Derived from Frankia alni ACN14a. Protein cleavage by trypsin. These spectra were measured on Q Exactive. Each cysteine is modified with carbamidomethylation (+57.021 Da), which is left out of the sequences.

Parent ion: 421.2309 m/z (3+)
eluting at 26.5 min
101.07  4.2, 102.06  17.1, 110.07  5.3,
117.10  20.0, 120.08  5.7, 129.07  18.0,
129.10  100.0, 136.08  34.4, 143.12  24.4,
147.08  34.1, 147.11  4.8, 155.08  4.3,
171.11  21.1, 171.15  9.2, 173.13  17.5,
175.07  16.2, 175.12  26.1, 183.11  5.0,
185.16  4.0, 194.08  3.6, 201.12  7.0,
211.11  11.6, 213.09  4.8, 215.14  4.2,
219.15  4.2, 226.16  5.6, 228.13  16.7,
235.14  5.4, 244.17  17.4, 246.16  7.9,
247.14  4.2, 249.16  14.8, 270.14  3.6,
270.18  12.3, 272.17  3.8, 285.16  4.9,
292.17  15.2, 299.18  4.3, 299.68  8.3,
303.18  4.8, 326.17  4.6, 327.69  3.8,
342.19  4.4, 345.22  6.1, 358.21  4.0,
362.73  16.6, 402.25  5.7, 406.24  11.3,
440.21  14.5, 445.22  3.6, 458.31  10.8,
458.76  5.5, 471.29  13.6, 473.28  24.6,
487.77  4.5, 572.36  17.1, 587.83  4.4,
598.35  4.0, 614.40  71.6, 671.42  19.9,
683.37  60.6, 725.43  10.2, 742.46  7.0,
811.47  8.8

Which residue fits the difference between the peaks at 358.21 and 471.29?
For a gap of 113.08, the match is leucine or isoleucine (L/I), with residue mass 113.08.

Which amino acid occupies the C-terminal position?
Lysine, K.

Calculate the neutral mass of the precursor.
Neutral mass = 3 × (m/z − 1.00728) = 1260.671 Da.

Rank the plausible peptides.
1) SSLYKPDLNPK, probability 99%

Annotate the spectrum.
129.10 -> y1-H2O | 136.08 -> immonium Y | 147.08 -> a2 | 147.11 -> y1 | 175.07 -> b2 | 226.16 -> y2-H2O | 244.17 -> y2 | 270.14 -> b3-H2O | 326.17 -> int. PDL | 342.19 -> y6++ | 358.21 -> y3 | 406.24 -> y7++ | 440.21 -> int. PDLN | 471.29 -> y4 | 487.77 -> y8++ | 587.83 -> y10++ | 683.37 -> y6 | 811.47 -> y7
Likely interfering peptide: VQGVLVAR (2+, m/z 421.27): 175.12 -> y1 | 228.13 -> b2 | 246.16 -> y2 | 285.16 -> b3 | 345.22 -> y3 | 458.31 -> y4 | 614.40 -> y6 | 742.46 -> y7